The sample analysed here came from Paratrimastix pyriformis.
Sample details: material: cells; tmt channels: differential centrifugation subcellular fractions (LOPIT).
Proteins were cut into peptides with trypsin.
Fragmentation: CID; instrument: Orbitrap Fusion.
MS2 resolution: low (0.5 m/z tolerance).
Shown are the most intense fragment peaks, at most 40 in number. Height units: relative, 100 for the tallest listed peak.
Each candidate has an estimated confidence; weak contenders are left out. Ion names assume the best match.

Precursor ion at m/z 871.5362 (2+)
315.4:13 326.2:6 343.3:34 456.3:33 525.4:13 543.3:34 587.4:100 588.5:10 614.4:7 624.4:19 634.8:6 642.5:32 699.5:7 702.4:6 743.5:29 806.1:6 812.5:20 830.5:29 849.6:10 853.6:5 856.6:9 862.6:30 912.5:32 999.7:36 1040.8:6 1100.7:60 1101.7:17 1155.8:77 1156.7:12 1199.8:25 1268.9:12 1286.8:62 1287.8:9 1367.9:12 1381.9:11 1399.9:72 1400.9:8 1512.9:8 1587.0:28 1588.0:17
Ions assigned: a1 = 315.4 | b1 = 343.3 | b2 = 456.3 | b3-H2O = 525.4 | b3 = 543.3 | y5 = 587.4 | y5 M+1 = 588.5 | a4 = 614.4 | b4-H2O = 624.4 | b4 = 642.5 | y6 = 702.4 | b5 = 743.5 | b6-H2O = 812.5 | b6 = 830.5 | prec-H2O²⁺ = 862.6 | y8 = 912.5 | y9 = 999.7 | b8 = 1040.8 | y10 = 1100.7 | y10 M+1 = 1101.7 | b9 = 1155.8 | b9 M+1 = 1156.7 | y11 = 1199.8 | b10 = 1268.9 | y12 = 1286.8 | y12 M+1 = 1287.8 | b11 = 1367.9 | y13-H2O = 1381.9 | y13 = 1399.9 | y13 M+1 = 1400.9
Shortlist:
1. (+229.16)-ILSVTSPLDLVSLR (confidence 99%)
Chemical formula: C76[13C]4H141N18[15N]O23
Theoretical neutral mass: 1741.0552 Da
Share of listed intensity explained: 89%
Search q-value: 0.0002
Protein match: Ubiquitinconjugating enzyme subfamily protein (PAPYR_6789, A0ABQ8UK41)
Position in protein: 234-247
Taxon: Paratrimastix pyriformis
Neutral mass: 1741.058 Da
Residues the ladder does not order: P7-L8, S12-R14